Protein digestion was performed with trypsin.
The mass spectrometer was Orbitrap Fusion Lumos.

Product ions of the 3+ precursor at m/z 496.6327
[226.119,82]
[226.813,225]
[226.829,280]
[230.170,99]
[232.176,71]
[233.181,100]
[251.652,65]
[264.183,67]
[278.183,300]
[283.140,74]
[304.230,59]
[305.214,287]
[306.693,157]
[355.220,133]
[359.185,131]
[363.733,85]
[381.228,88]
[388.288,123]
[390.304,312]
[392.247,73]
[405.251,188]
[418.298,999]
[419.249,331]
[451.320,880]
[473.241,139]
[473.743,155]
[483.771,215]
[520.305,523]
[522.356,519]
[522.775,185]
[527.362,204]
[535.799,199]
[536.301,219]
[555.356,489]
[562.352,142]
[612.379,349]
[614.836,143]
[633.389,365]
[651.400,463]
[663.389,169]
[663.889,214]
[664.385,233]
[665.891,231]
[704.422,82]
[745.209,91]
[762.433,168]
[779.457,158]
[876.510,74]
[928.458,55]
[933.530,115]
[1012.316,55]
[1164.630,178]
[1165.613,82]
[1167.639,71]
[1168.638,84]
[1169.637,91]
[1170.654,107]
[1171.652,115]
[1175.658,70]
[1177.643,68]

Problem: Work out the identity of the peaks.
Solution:
- y1, 451.320
- y2, 522.356
- y3, 651.400
- y4, 779.457
- y5, 876.510
- y6, 933.530
- y7++, 535.799
- b1, 418.298
- b2, 555.356
- b2++, 278.183
- b3, 612.379
- b3++, 306.693
- b4++, 355.220
- b5++, 419.249
- b6++, 483.771
- y3-H2O, 633.389
- y4-NH3, 762.433
- y4-H2O++, 381.228
- a1, 390.304
- a2, 527.362
- int PQ, 226.119
- int GPQ, 283.140
- whole tag, 305.214
- y7++ isotope, 536.301

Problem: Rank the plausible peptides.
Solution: (+304.21)-IHGPQEAK(+304.21), probability 99%

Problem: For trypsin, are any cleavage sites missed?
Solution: No missed sites.

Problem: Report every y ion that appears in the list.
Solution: y1, y2, y3, y4, y5, y6 and y7.

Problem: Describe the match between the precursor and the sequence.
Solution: The theoretical value, m/z 496.6324, yields a relative error of +0.6 ppm.

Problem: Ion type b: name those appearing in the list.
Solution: b1, b2, b3, b4, b5 and b6.